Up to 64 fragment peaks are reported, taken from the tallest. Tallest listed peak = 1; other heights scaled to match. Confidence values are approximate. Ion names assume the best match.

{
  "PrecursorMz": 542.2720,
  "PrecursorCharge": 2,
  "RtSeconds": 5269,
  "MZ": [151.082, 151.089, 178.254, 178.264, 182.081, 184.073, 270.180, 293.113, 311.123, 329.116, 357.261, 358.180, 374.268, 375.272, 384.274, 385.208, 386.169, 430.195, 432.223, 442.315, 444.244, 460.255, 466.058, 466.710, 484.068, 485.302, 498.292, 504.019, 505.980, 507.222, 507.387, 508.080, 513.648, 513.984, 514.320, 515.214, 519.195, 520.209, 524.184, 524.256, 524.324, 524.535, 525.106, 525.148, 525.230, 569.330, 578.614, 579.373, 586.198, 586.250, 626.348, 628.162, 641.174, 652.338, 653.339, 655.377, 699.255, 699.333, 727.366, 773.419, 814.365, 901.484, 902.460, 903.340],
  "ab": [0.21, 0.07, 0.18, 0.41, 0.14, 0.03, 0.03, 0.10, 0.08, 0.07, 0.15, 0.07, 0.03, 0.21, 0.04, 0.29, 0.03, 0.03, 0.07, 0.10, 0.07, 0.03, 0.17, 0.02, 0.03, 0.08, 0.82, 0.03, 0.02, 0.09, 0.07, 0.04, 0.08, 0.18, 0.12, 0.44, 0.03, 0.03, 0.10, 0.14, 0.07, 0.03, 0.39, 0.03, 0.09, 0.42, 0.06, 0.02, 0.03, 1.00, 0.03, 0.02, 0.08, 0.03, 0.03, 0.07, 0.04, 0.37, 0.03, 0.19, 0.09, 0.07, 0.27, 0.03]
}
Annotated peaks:
y1 182.081
y2 311.123
y4 515.214
y5 586.250
y6 699.333
y7 814.365
b3 270.180
b4 385.208
b5 498.292
b6 569.330
b7 626.348
b8 773.419
b9 902.460
y2-H2O 293.113
First choice: GVLDIAGFEY
Reliability: 0.99
Mods: none
Share of listed intensity explained: 51%
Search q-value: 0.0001
Species: Homo sapiens
Observed mass: 1082.529 Da
Order taken from the database: G1-L3

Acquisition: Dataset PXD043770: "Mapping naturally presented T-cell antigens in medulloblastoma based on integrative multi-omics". The specimen is from Homo sapiens. Sample conditions: material: brain tumor tissue; clinical group: medulloblastoma; extract: HLA class I immunoprecipitation (W6/32). Protease treatment was omitted before the peptides were measured. Instrument: Orbitrap Fusion Lumos; fragmentation: CID.